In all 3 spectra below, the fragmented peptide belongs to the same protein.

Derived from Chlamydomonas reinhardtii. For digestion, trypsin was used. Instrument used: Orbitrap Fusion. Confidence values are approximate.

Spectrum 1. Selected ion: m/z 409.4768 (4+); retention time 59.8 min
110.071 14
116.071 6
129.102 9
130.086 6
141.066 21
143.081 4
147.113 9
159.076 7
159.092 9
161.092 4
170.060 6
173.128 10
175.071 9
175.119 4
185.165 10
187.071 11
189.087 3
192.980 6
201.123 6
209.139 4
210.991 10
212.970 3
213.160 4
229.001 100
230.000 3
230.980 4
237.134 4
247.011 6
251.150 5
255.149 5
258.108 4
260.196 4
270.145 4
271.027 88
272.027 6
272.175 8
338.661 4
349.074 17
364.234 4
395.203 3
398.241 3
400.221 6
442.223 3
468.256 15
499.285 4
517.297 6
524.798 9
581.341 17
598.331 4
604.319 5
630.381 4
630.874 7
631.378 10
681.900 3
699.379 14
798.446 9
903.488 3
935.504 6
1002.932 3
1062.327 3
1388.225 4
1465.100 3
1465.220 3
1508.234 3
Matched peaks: {"581.34": "y10++", "468.26": "y8++", "699.38": "y6", "110.07": "immonium H", "187.07": "b2", "631.38": "y11++ isotope", "129.10": "y1-H2O", "798.45": "y7", "147.11": "y1", "524.80": "y9++", "159.08": "a2", "630.87": "y11++", "935.50": "y8", "130.09": "y1-NH3", "364.23": "LLH internal", "598.33": "y5", "260.20": "y2"}
Shortlist: {"ADSTVLLHVTHSNLK": "firm, 99%"}

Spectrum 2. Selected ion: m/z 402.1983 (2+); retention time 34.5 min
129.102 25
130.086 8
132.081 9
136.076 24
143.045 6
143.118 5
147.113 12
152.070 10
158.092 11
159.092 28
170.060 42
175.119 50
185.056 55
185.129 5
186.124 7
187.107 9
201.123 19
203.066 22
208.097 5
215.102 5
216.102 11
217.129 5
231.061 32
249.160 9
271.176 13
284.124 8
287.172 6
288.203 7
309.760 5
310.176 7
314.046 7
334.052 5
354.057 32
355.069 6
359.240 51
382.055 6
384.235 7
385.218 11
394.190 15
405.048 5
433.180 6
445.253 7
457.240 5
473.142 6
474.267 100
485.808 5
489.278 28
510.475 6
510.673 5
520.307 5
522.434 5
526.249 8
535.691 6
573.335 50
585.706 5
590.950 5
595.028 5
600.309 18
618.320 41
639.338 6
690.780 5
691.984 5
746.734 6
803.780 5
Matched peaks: {"474.27": "y4", "359.24": "y3", "175.12": "y1", "573.34": "y5", "231.06": "b2", "203.07": "a2", "271.18": "y2-NH3", "158.09": "y1-NH3", "288.20": "y2", "287.17": "y5++", "457.24": "y4-NH3"}
Shortlist: {"DDVDALR": "firm, 99%"}

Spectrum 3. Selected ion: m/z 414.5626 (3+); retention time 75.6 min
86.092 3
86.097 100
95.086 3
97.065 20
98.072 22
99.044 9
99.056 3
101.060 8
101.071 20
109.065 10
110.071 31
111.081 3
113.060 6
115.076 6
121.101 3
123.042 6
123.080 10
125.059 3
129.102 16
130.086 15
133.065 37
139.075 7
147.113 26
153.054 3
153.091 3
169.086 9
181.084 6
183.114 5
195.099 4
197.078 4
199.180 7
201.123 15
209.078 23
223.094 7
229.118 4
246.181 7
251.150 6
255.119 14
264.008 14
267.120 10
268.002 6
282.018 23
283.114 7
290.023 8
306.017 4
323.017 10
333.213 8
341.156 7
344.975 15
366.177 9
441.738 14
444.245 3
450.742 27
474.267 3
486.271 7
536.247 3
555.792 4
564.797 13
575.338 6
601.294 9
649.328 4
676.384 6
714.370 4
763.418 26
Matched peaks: {"86.10": "immonium L/I", "110.07": "immonium H", "450.74": "y8++", "147.11": "y1", "763.42": "y7", "129.10": "y1-H2O", "130.09": "y1-NH3", "201.12": "a2", "441.74": "y8-H2O++", "564.80": "y10++", "366.18": "DLH internal", "333.21": "y3", "246.18": "y2", "251.15": "LH internal", "676.38": "y6", "575.34": "y5", "555.79": "y10-H2O++", "649.33": "b6-H2O", "229.12": "b2", "444.25": "y4-H2O"}
Shortlist: {"LDLHSTIESVK": "firm, 99%"}

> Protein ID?
CAP-Gly domain-containing protein (CHLRE_15g636300v5, A0A2K3CWG9).

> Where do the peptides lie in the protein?
DDVDALR (9-15), ADSTVLLHVTHSNLK (29-43), LDLHSTIESVK (51-61).

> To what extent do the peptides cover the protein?
Coverage 11% (33/289 residues).